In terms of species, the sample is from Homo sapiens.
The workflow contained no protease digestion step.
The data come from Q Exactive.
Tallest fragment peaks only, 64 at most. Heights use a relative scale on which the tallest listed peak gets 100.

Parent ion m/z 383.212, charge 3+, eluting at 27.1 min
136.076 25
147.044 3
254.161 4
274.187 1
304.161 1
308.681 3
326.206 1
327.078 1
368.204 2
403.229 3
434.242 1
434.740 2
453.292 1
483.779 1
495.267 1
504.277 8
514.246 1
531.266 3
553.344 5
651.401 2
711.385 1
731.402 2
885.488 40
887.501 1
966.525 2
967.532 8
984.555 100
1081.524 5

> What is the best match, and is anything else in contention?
{"YPRNLTERV": "very high"}

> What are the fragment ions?
136.076 (immonium Y); 254.161 (internal-PR); 274.187 (y2); 368.204 (internal-PRN); 403.229 (y3); 483.779 (y8-H2O^2); 504.277 (y4); 531.266 (b4); 731.402 (y6); 887.501 (y7); 967.532 (y8-NH3); 984.555 (y8)

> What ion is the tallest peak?
The peak at m/z 984.555 is assigned to y8, which represents the last 8 residues (PRNLTERV), charge 1+.

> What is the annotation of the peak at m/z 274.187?
m/z 274.187 corresponds to y2, i.e. the last 2 residues (RV), charge 1+.